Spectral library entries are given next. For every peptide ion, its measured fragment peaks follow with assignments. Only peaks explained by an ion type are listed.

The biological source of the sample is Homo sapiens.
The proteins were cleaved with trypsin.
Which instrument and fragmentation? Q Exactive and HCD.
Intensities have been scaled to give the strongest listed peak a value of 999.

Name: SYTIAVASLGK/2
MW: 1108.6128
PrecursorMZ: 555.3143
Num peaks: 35
129.102 189 y1-H2O
130.086 52 y1-NH3
136.076 250 imm Y
143.118 109 int(AV-CO)
147.113 75 y1
157.134 51 int(IA-CO)
171.113 50 int(AV)
173.128 57 int(SL-CO)
185.128 33 int(IA)
186.124 35 y2-H2O
187.144 242 int(TI-CO)
197.129 72 int(TI-H2O)
201.123 54 int(SL)
204.134 158 y2
215.139 111 int(TI)
223.108 999 a2
242.150 28 int(AVA)
251.103 230 b2
254.150 26 int(ASL-H2O)
258.145 40 int(VAS)
265.118 36 int(YT)
268.166 36 int(TIA-H2O)
272.160 81 int(ASL)
286.175 51 int(TIA)
317.219 74 y3
329.182 40 int(AVAS)
334.140 176 b3-H2O
352.150 103 b3
404.251 115 y4
447.224 37 b4-H2O
475.288 120 y5
574.356 138 y6
645.393 331 y7
758.479 96 y8
859.524 193 y9
Posterior probability: 99%

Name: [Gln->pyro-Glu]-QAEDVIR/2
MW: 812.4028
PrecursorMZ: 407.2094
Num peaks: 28
101.071 29 imm Q
102.055 446 imm E
112.087 25 imm R-NH3
155.081 882 a2
157.108 23 y1-H2O
158.092 213 y1-NH3
173.093 25 int(AE-CO)
175.119 999 y1
183.076 486 b2
187.108 78 int(DV-CO)
201.086 21 int(AE)
215.102 34 int(DV)
227.066 98 int(ED-H2O)
245.077 195 int(ED)
271.176 118 y2-NH3
284.124 54 a3
288.203 945 y2
294.108 23 b3-H2O
312.119 147 b3
387.271 430 y3
399.150 30 a4
409.135 68 b4-H2O
427.146 246 b4
484.289 22 y4-H2O
485.273 22 y4-NH3
502.299 508 y4
613.331 263 y5-H2O
631.341 133 y5
Posterior probability: 99%

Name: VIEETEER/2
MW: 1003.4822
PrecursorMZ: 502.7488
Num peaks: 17
102.055 41 imm E
158.093 32 y1-NH3
175.119 148 y1
185.165 999 a2
213.085 39 int(ET-H2O)
213.160 247 b2
231.096 32 int(ET)
241.082 27 int(EE-H2O)
259.091 31 int(EE)
304.161 133 y2
433.204 30 y3
534.251 112 y4
645.284 22 y5-H2O
663.294 177 y5
774.328 98 y6-H2O
792.337 788 y6
905.419 113 y7
Posterior probability: 99%

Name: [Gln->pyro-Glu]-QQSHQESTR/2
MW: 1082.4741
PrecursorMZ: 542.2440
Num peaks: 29
102.055 72 imm E
110.072 999 imm H
112.087 65 imm R-NH3
158.092 191 y1-NH3
175.119 620 y1
197.104 127 int(SH-CO)
212.104 119 a2
225.099 166 int(SH)
240.098 201 b2
259.139 56 y2-NH3
276.165 85 y2
327.129 55 b3
363.197 348 y3
379.183 192 y6++
422.698 87 y7++
436.194 346 a4
446.181 49 b4-H2O
464.189 294 b4
481.213 92 int(QSHQ)
492.242 389 y4
533.235 69 parent-H2O++
533.725 278 parent-NH3++
592.251 164 b5
602.284 71 y5-H2O
603.276 163 y5-NH3
620.301 608 y5
721.287 121 b6
757.358 154 y6
844.388 126 y7
Posterior probability: 99%